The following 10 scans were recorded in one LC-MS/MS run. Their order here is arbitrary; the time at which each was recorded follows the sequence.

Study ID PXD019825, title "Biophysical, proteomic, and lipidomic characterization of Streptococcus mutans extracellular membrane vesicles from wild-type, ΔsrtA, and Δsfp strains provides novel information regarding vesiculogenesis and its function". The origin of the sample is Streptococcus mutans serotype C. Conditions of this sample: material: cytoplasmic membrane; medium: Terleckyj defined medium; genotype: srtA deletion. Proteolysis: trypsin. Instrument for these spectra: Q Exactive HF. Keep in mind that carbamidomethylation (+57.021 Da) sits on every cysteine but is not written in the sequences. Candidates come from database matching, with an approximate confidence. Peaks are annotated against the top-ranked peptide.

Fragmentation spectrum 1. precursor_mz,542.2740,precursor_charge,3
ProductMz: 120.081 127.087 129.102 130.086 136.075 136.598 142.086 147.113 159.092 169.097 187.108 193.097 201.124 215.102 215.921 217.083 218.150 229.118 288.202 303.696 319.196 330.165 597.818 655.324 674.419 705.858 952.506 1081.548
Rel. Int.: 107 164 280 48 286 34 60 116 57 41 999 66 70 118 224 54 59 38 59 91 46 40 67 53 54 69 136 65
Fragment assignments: {"a2": 187.11, "imm(Y)": 136.08, "y1-18": 129.10, "y8": 952.51, "b2": 215.10, "y1": 147.11, "y2-17": 201.12, "y12^2": 705.86, "y10^2": 597.82, "y9": 1081.55, "y2": 218.15, "y6": 674.42, "int(TD)": 217.08, "y11^2": 655.32, "y1-17": 130.09, "y3": 319.20, "int(TDL)": 330.17, "int(DL)": 229.12}
Rank 1: DVTDLEDYKQVTAK
ID confidence: 0.99
RT: 52.1 min

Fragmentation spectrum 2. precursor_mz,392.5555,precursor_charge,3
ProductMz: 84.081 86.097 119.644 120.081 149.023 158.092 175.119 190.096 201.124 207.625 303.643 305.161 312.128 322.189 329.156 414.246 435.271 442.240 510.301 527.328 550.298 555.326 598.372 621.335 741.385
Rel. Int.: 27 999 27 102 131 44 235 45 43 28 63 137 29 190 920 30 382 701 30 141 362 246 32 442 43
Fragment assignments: {"imm(L/I)": 86.10, "b3": 329.16, "b4": 442.24, "y5": 621.34, "y3": 435.27, "y4": 550.30, "b5": 555.33, "y1": 175.12, "y2": 322.19, "a5": 527.33, "y2-17": 305.16, "imm(F)": 120.08, "y1-17": 158.09, "b7": 741.39, "a4": 414.25, "b3-17": 312.13}
Rank 1: RGDILADLFR
ID confidence: 0.99
RT: 79.9 min

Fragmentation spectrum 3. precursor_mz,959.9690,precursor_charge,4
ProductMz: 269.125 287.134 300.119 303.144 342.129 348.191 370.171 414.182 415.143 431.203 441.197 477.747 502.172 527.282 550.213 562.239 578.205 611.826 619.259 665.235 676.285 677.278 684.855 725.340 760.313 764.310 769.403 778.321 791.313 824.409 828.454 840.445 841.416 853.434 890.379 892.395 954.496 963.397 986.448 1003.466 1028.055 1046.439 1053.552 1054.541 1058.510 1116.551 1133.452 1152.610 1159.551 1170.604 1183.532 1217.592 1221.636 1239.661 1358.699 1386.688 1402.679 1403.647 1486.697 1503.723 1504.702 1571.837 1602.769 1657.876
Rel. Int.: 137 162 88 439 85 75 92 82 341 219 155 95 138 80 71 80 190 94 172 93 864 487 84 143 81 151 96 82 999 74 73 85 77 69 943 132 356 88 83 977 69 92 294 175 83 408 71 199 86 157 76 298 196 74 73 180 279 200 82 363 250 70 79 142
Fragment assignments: {"y7": 791.31, "y9": 1003.47, "y8": 890.38, "y6": 676.29, "int(PDSDYV)": 677.28, "y2": 303.14, "y10": 1116.55, "y14": 1503.72, "b9": 954.50, "int(PDSD)": 415.14, "y11": 1217.59, "b10": 1053.55, "y13": 1402.68, "y3": 431.20, "b11": 1152.61, "b12-18": 1221.64, "int(PDSDY)": 578.21, "y5": 619.26, "int(TGQ)": 287.13, "int(PEDV)": 441.20, "b16": 1657.88, "int(TGQ-18)": 269.13, "b7": 769.40, "b9^2": 477.75, "b12-17^2": 611.83, "int(SPD)": 300.12, "int(PED)": 342.13, "b8": 840.45, "b13-18^2": 684.86, "y9-17": 986.45, "y3-17": 414.18, "y14-17": 1486.70, "y4": 562.24, "b10^2": 527.28, "y15": 1602.77, "int(SFL)": 348.19, "b12": 1239.66}
Rank 1: LSKPEDVANVVSFLASPDSDYVTGQTILVDGGMQFH
ID confidence: 0.99
RT: 134.4 min

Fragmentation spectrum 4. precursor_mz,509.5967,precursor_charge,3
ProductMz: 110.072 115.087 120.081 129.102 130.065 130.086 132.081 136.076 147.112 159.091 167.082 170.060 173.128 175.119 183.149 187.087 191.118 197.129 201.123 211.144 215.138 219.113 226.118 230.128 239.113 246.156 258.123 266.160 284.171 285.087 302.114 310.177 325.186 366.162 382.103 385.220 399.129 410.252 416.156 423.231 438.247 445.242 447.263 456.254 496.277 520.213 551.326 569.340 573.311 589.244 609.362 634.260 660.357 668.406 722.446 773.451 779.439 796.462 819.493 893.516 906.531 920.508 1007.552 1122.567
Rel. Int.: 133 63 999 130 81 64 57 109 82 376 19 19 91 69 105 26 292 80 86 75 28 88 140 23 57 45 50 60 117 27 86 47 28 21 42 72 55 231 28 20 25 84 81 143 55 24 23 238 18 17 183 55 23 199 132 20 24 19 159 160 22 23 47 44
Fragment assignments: {"imm(F)": 120.08, "imm(W)": 159.09, "a2": 191.12, "y5": 569.34, "y6": 668.41, "y8": 893.52, "y4": 456.25, "int(PQ)": 226.12, "imm(H)": 110.07, "y1-18": 129.10, "y2": 284.17, "b2": 219.11, "int(WD)": 302.11, "y1": 147.11, "y8^2": 447.26, "y3": 385.22, "y1-17": 130.09, "y2-18": 266.16, "int(TH)": 239.11, "b5": 634.26, "int(AW)": 258.12, "y9": 1007.55, "int(WDN)": 416.16, "int(PQV)": 325.19, "y4-18": 438.25, "y7-17": 779.44, "b4": 520.21, "int(AW-28)": 230.13, "y5-18": 551.33, "int(LATH)": 423.23, "y7": 796.46}
Rank 1: FAWDNPQVLATHK
ID confidence: 0.99
Looks chimeric with: LSPLLSVYK (2+), giving b2 201.12, y2 310.18, y4 496.28, y5 609.36, y6 722.45, y7 819.49, y8 906.53
RT: 62.4 min

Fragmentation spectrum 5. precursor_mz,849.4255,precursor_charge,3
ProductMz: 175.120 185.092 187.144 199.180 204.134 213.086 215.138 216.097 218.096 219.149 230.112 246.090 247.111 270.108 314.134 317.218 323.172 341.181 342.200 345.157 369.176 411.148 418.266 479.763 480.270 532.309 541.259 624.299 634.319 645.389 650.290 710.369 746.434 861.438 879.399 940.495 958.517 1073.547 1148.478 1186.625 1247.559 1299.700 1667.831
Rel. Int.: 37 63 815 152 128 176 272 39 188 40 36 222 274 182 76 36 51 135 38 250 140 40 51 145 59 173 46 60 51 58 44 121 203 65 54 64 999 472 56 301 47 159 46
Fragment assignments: {"y9": 958.52, "int(TL-28)": 187.14, "y10": 1073.55, "y11": 1186.63, "int(TL)": 215.14, "b3": 345.16, "b2": 246.09, "y7": 746.43, "a2": 218.10, "int(PDG)": 270.11, "int(PD)": 213.09, "y5": 532.31, "y12": 1299.70, "y9^2": 479.76, "int(PDGV)": 369.18, "y2": 204.13, "int(PDT)": 314.13, "y9-18": 940.50, "int(PD-28)": 185.09, "y6": 645.39, "b8": 879.40, "y4": 418.27, "b12": 1247.56, "int(PDTLN)": 541.26, "b6": 650.29, "int(NT)": 216.10, "int(LID)": 342.20, "y3": 317.22, "int(TQ)": 230.11}
Rank 1: NMVGTFTQPDGVLIDPDTLNTLGK
ID confidence: 0.90
RT: 112.7 min

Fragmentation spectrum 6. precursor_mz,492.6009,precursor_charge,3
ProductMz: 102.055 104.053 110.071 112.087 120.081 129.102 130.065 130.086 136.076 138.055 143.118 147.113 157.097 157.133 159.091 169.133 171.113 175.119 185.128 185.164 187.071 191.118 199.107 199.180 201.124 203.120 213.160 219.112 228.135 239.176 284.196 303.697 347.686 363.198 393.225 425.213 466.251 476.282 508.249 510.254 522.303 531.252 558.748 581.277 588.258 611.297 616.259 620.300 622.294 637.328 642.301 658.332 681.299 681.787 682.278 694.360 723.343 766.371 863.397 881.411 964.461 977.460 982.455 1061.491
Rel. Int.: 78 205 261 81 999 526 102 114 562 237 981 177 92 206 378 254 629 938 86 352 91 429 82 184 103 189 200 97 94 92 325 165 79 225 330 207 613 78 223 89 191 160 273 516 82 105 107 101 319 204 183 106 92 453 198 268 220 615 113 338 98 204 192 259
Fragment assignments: {"imm(F)": 120.08, "a2": 143.12, "y1": 175.12, "b2": 171.11, "y8": 881.41, "y3": 393.23, "b3": 284.20, "y5": 622.29, "y10-18": 1061.49, "y4": 508.25, "y6": 723.34, "y9": 982.46, "y10-18^2": 531.25, "y8-18": 863.40, "imm(R-17)": 112.09}
Rank 1: VAIIPTGTTNDFAR
ID confidence: 0.99
RT: 64.6 min

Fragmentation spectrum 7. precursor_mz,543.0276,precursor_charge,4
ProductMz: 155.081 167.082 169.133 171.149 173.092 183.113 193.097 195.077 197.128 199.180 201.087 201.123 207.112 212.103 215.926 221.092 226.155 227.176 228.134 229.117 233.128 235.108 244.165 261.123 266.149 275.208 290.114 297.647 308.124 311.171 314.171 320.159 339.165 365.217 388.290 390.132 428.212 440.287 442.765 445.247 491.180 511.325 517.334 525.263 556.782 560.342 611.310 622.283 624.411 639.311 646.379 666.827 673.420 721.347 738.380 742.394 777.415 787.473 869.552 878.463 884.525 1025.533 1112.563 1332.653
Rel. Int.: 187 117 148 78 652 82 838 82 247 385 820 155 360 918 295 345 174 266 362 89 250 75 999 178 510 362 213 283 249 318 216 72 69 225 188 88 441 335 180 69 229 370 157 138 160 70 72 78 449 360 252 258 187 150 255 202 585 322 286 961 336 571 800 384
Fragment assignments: {"y7": 878.46, "b2": 201.09, "y9": 1112.56, "a2": 173.09, "y6": 777.42, "y8": 1025.53, "b4": 428.21, "y11": 1332.65, "y2": 275.21, "b6": 639.31, "int(PNV)": 311.17, "y11^2": 666.83, "b7": 738.38, "y5": 646.38, "int(GYS)": 308.12, "int(TMEE)": 491.18, "b3": 314.17, "int(GYS-18)": 290.11, "y3": 388.29, "y9^2": 556.78, "y4": 517.33, "b7-17": 721.35, "b5": 525.26, "int(MEE)": 390.13, "b6-17": 622.28, "int(VGY)": 320.16, "a6": 611.31}
Rank 1: AEINPNVVGYSFTMEEIKK
ID confidence: 0.99
Looks chimeric with: ILVETDAPYLAPVPK (3+), giving b2 227.18, y2 244.17, y4 440.29, y5 511.33, y6 624.41, b7 742.39, y7 787.47, y8 884.53
RT: 79.8 min

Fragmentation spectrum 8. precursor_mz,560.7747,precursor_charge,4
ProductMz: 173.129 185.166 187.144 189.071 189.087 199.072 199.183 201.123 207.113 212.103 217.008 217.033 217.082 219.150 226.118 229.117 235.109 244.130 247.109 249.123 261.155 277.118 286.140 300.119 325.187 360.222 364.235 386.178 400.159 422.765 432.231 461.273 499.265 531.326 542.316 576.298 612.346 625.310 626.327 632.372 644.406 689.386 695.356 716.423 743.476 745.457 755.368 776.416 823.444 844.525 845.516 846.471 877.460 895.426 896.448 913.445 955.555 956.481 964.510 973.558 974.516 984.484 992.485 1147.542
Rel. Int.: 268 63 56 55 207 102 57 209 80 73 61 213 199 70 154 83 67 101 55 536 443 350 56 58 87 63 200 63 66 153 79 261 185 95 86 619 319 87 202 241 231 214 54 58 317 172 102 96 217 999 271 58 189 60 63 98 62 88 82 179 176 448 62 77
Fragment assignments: {"y5": 576.30, "b9": 984.48, "y2": 261.16, "y4": 461.27, "y6": 689.39, "b5": 626.33, "b3": 364.24, "y8": 877.46, "b6": 755.37, "y2-17": 244.13, "b8": 913.45, "y7": 776.42, "a9": 956.48, "b10": 1147.54, "int(HFD)": 400.16, "y3": 360.22, "y9": 992.49, "b8-18": 895.43, "a2": 199.18}
Rank 1: ILHFDETGAYTDTSIDTVNK
ID confidence: 0.99
RT: 69.1 min

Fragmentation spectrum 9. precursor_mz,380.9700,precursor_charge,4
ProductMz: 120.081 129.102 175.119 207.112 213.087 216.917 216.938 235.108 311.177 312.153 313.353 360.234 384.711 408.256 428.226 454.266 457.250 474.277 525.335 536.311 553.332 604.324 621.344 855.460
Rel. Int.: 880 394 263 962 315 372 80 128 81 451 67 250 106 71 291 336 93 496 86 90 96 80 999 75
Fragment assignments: {"y5": 621.34, "int(SF-28)": 207.11, "imm(F)": 120.08, "y4": 474.28, "int(PDV)": 312.15, "b4": 454.27, "int(PD)": 213.09, "y7^2": 428.23, "y1": 175.12, "y3": 360.23, "int(SF)": 235.11, "y6^2": 384.71, "b5": 553.33, "y4-17": 457.25, "b5-17": 536.31, "a5": 525.34, "y5^2": 311.18, "y5-17": 604.32}
Rank 1: KLPDVLSFFNGKR
ID confidence: 0.99
RT: 78.7 min

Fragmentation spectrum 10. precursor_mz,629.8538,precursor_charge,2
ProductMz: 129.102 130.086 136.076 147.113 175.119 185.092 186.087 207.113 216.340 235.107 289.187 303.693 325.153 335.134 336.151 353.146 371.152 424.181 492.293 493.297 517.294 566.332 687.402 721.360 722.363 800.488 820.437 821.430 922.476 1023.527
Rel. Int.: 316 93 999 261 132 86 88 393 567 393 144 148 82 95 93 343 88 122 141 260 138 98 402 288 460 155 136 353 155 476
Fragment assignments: {"y7": 687.40, "y1-18": 129.10, "y1": 147.11, "y8": 800.49, "y3": 289.19, "y5": 517.29, "y1-17": 130.09, "b2": 186.09, "b4-17": 371.15}
Rank 1: QGTTALGIVEAAK
ID confidence: 0.99
RT: 52.0 min